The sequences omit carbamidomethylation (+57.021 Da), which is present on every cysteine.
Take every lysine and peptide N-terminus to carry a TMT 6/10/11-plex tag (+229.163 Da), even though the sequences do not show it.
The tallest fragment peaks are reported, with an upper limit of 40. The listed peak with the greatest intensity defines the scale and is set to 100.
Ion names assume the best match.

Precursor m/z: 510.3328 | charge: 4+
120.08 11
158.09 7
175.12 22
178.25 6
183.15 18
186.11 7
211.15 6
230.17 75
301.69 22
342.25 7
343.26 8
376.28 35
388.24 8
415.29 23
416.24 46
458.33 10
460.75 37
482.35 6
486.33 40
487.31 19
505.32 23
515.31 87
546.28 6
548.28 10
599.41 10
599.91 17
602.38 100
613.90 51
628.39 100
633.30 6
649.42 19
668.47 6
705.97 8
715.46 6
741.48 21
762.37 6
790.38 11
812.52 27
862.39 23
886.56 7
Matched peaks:
376.28: y(1)+ +K
505.32: y(2)+ +E
602.38: y(3)+ +P
301.69: y(3)++
715.46: y(4)+ +L
649.42: y(8)++
705.97: y(9)++ +L
416.24: b(2)+ +GE
515.31: b(3)+ +V
628.39: b(4)+ +L
741.48: b(5)+ +L
812.52: b(6)+ +A
613.90: b(8)++ +GK
388.24: a(2)+
487.31: a(3)+
183.15: int. PL-CO
211.15: int. PL
415.29: int. GK
486.33: int. AGK
599.41: int. LAGK
230.17: cleaved tag
Candidates, best first:
1) GEVLLAGKPLPEK (prob. 99%)
Mods: only the fixed ones; Chemical formula: C86[13C]12H167N18[15N]3O24; Precursor mass error: +10.5 ppm; Intensity explained: 78%; Cleavages seen: 10 of 12; Source protein: ABC transporter related (Dhaf_1275, B8G214); Location: 57-69; Protein's organism: Desulfitobacterium hafniense; Observed mass: 2037.302 Da; Stretches of unproven order: G1-E2, G7-K8

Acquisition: Source organism: Desulfitobacterium hafniense DCB-2. Conditions of this sample: strain: DCB-2; material: cells; extract: OFF-Gel peptide fraction; fraction: 07. Enzymatic digestion was performed using trypsin. Mass spectrometer Orbitrap Fusion Lumos, fragmentation HCD.